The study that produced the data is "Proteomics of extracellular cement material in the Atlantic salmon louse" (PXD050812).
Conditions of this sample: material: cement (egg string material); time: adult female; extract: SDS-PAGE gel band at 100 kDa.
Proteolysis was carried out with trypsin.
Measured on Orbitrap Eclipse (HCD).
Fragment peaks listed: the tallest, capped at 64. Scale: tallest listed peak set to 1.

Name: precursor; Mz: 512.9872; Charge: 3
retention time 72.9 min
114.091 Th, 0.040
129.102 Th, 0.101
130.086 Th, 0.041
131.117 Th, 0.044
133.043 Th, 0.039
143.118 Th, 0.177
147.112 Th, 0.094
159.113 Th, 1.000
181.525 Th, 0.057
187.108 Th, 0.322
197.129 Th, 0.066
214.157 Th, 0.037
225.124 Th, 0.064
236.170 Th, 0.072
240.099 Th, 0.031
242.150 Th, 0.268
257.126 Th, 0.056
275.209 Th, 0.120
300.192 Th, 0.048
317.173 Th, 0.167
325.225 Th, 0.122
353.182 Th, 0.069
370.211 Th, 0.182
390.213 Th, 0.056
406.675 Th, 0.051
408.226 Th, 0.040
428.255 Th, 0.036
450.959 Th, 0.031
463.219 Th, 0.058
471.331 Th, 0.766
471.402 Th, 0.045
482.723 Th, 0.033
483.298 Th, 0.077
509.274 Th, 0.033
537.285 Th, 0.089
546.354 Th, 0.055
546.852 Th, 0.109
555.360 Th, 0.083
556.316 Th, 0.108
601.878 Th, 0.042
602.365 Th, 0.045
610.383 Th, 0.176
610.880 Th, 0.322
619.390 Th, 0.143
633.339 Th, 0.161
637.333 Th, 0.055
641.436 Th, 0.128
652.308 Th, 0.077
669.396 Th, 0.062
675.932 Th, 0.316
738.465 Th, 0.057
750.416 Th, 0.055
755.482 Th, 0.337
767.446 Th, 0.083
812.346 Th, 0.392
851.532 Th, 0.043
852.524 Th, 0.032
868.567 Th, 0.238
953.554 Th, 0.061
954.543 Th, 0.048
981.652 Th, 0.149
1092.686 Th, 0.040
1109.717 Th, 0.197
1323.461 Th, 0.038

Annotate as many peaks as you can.
147.112 → y1
275.209 → y2
471.331 → y4
236.170 → y4++
641.436 → y6
755.482 → y7
868.567 → y8
981.652 → y9
1109.717 → y10
555.360 → y10++
619.390 → y11++
675.932 → y12++
450.959 → y12+++
187.108 → b2
300.192 → b3
428.255 → b4
556.316 → b5
669.396 → b6
953.554 → b9
129.102 → y1-H2O
130.086 → y1-NH3
738.465 → y7-NH3
851.532 → y8-NH3
1092.686 → y10-NH3
546.852 → y10-NH3++
610.880 → y11-NH3++
159.113 → a2
197.129 → internal-PV
214.157 → internal-IQ-CO
242.150 → internal-IQ
257.126 → internal-QQ
325.225 → internal-PVK
370.211 → internal-IQQ
483.298 → internal-IQQI

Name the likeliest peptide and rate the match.
SVIQQILNGIPVKK
Reliability: confident, 99%